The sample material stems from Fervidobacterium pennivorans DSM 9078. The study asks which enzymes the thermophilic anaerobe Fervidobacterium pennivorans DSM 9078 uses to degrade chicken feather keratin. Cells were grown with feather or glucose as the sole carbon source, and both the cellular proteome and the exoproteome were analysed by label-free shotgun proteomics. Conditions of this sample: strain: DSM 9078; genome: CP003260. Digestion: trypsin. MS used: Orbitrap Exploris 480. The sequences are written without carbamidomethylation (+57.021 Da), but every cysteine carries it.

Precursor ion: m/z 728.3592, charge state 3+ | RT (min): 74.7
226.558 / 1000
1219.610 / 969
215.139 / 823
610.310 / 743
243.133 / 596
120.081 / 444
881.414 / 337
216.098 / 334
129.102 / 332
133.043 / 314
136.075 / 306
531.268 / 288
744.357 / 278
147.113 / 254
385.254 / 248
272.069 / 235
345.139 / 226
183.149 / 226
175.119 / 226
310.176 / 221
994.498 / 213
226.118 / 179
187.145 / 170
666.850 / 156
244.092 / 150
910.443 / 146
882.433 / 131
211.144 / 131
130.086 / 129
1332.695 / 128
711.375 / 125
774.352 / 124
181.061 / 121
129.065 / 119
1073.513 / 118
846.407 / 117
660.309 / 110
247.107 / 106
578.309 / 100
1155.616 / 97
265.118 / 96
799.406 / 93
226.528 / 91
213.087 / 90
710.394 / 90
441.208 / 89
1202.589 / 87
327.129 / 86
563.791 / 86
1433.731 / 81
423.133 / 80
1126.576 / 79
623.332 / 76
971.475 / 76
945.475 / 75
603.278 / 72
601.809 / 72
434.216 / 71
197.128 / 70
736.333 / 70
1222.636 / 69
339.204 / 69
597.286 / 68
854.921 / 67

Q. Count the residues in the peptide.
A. Residues: 18.

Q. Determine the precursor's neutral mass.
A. The value is 2182.056 Da, the product of (m/z − 1.00728) and 3.

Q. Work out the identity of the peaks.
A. 147.11 [y1], 310.18 [y2], 597.29 [y5], 744.36 [y6], 881.41 [y7], 441.21 [y7 2+], 994.50 [y8], 1219.61 [y10], 610.31 [y10 2+], 1332.70 [y11], 666.85 [y11 2+], 1433.73 [y12], 243.13 [b2], 129.10 [y1-H2O], 130.09 [y1-NH3], 1202.59 [y10-NH3], 854.92 [y14-NH3 2+], 215.14 [a2], 183.15 [int(LP-CO)], 211.14 [int(LP)], 216.10 [int(TN)], 226.12 [int(PQ)], 244.09 [int(NE)], 247.11 [int(YT-H2O)], 265.12 [int(YT)], 327.13 [int(ETN-H2O)], 339.20 [int(LPQ)], 345.14 [int(ETN)], 623.33 [int(PQLHF)], 120.08 [immonium F], 136.08 [immonium Y]

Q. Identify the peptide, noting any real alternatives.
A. LETNEYTLPQLHFGTEYK
Confidence in the match: 99%

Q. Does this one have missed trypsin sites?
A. It has none.

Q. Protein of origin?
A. Fibronectin type-III domain-containing protein (Ferpe_1845, H9UEF3), residues 693 to 710.

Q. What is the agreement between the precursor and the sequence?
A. From the calculated m/z, 728.3600, an error of -1.1 ppm follows.